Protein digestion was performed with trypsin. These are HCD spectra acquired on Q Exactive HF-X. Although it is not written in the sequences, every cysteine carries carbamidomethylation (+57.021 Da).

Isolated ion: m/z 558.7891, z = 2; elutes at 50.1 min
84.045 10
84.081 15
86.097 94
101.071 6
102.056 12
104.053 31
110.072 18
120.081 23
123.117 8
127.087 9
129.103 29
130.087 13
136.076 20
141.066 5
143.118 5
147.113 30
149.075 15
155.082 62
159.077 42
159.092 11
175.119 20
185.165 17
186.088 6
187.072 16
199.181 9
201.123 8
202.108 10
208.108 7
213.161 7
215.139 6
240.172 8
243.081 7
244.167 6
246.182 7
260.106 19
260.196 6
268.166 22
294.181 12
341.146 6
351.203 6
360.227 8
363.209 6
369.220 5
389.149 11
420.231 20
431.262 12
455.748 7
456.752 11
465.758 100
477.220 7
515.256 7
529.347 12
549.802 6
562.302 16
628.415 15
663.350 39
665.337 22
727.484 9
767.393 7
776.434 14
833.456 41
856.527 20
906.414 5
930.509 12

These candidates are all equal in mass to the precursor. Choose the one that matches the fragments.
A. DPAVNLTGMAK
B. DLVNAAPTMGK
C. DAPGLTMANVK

C, i.e. DAPGLTMANVK.

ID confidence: 99%
Explained peaks: immonium K-NH3 at 84.081, immonium L/I at 86.097, immonium M at 104.053, internal-PG-CO at 127.087, y1-H2O at 129.103, y1-NH3 at 130.087, y1 at 147.113, internal-PG at 155.082, a2 at 159.077, internal-AN at 186.088, b2 at 187.072, internal-LT at 215.139, y2 at 246.182, internal-PGL at 268.166, b4 at 341.146, y3 at 360.227, y4 at 431.262, y9-H2O 2+ at 456.752, y9 2+ at 465.758, y5 at 562.302, y6 at 663.350, y7 at 776.434, y8 at 833.456, y9 at 930.509